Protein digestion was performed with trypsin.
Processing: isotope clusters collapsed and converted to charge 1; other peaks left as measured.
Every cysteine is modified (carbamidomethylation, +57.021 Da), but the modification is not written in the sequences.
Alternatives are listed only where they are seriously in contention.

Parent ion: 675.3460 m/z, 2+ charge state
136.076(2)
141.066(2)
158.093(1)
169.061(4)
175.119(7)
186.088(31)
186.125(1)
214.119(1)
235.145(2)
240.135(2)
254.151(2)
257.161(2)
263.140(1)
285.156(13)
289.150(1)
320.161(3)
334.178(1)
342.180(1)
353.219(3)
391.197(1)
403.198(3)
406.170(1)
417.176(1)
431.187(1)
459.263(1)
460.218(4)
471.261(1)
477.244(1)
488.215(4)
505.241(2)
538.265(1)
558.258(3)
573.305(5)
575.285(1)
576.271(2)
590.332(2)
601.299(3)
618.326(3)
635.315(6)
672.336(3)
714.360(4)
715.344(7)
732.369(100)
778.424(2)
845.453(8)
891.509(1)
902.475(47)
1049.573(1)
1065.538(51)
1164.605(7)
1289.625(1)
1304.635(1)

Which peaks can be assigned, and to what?
136.08: immonium Y | 158.09: a2 | 169.06: b2-NH3 | 175.12: y1 | 186.09: b2 | 186.13: int NV-CO | 214.12: int NV | 235.15: int VY-CO | 257.16: a3 | 263.14: int VY | 285.16: b3 | 320.16: int VYG | 334.18: int YGL | 342.18: int PPF | 391.20: y3 | 477.24: a5 | 488.22: b5-NH3 | 505.24: b5 | 538.27: y4 | 558.26: int PPFTD | 590.33: a6 | 601.30: b6-NH3 | 618.33: b6 | 635.32: y5 | 714.36: y6-H2O | 715.34: y6-NH3 | 732.37: y6 | 845.45: y7 | 902.48: y8 | 1065.54: y9 | 1164.61: y10

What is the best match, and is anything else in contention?
ANVYGLPPFTDR - 0.99

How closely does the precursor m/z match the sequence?
m/z calculated: 675.3461. Resulting error: -0.1 ppm.

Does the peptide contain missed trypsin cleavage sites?
Count: 0.

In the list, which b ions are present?
b2, b3, b5 and b6.